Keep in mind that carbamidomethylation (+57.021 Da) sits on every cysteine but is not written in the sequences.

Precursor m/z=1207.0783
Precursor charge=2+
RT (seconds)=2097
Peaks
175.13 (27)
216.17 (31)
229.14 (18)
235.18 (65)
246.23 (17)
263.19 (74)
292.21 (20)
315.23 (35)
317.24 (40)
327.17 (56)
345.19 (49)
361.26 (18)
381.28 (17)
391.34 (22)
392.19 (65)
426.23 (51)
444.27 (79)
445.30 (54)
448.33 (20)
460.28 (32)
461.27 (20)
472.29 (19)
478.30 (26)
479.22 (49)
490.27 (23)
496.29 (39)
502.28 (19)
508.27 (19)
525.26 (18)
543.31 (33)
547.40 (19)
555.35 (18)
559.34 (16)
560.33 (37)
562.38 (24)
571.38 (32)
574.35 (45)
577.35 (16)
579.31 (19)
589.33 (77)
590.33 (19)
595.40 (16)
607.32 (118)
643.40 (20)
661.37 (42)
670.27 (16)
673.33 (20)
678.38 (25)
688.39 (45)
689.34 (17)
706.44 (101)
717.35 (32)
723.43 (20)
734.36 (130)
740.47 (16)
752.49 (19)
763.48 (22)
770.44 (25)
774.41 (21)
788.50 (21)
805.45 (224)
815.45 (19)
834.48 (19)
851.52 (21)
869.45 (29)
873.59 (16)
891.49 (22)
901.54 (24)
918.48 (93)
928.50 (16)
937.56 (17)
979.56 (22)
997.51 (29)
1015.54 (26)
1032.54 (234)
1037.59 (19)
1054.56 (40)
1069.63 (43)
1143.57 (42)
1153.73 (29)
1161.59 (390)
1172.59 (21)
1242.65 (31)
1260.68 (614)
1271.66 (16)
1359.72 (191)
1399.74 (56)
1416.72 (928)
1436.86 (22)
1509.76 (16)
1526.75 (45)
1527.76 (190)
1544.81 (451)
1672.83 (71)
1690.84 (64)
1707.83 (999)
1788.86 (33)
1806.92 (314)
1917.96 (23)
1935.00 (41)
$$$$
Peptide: YVESQVYQGVVENIACEQAAR
Confidence: very strong
Competing matches: none in contention
Modified residues: only the fixed ones; Elemental formula: C103H161N29O36S; Calculated mass: 2412.1380 Da; Intensity explained: 81%; Observed mass: 2412.142 Da; Stretches of unproven order: Y1-V2
Peak assignments: 175.13 (y1), 235.18 (a2), 246.23 (y2), 263.19 (b2), 317.24 (y3), 392.19 (b3), 445.30 (y4), 479.22 (b4), 574.35 (y5), 589.33 (b5-H2O), 607.32 (b5), 678.38 (a6), 688.39 (b6-H2O), 706.44 (b6), 717.35 (y6-NH3), 734.36 (y6), 805.45 (y7), 851.52 (b7-H2O), 869.45 (b7), 901.54 (y8-NH3), 918.48 (y8), 979.56 (b8-H2O), 997.51 (b8), 1015.54 (y9-NH3), 1032.54 (y9), 1054.56 (b9), 1143.57 (y10-H2O), 1153.73 (b10), 1161.59 (y10), 1242.65 (y11-H2O), 1260.68 (y11), 1359.72 (y12), 1399.74 (y13-NH3), 1416.72 (y13), 1526.75 (y14-H2O), 1527.76 (y14-NH3), 1544.81 (y14), 1690.84 (y15-NH3), 1707.83 (y15), 1788.86 (y16-H2O), 1806.92 (y16), 1917.96 (y17-NH3), 1935.00 (y17)

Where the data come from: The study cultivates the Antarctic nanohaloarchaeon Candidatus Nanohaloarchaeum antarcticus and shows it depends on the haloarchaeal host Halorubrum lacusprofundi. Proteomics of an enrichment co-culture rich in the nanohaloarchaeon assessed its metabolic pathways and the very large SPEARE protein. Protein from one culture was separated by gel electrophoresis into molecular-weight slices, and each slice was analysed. The sample: run type: fraction series; organism: Candidatus Nanohaloarchaeum antarcticus with Halorubrum lacusprofundi (enrichment co-culture); material: cells (whole cell protein extract); extract: SDS-PAGE gel slice, in-gel trypsin digest; fraction: gel slice below 52 kDa. The peptides come from proteins digested with trypsin. Run on Orbitrap Fusion Lumos. Expect fragment mass errors of up to 0.5 m/z.